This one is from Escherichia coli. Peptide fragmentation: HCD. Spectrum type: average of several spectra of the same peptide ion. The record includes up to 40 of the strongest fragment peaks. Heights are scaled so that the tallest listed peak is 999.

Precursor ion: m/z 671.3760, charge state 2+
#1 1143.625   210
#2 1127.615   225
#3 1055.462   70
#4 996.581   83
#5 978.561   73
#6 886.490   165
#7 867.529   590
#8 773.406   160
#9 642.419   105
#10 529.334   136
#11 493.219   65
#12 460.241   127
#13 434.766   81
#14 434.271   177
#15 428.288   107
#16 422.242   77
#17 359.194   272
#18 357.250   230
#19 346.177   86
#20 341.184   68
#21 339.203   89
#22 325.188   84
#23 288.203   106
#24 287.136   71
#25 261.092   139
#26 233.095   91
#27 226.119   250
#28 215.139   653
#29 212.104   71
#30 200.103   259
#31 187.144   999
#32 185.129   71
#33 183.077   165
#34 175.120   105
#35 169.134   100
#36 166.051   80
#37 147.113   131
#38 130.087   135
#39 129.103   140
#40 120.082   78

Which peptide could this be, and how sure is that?
TLMEPQLTAPLK
P(correct): 0.99
Alternatives: none in contention

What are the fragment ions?
mz,ion
187.144,a2
215.139,b2
867.529,y8
226.119,int PQ
357.250,y3
1127.615,y10
434.271,y8++
129.103,y1-H2O
261.092,int ME
529.334,y5
130.087,y1-NH3
147.113,y1
428.288,y4
642.419,y6
233.095,int ME-CO
339.203,int PQL
346.177,b3
996.581,y9
434.766,y8++ 13C
978.561,y9-H2O

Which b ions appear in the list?
b2 and b3.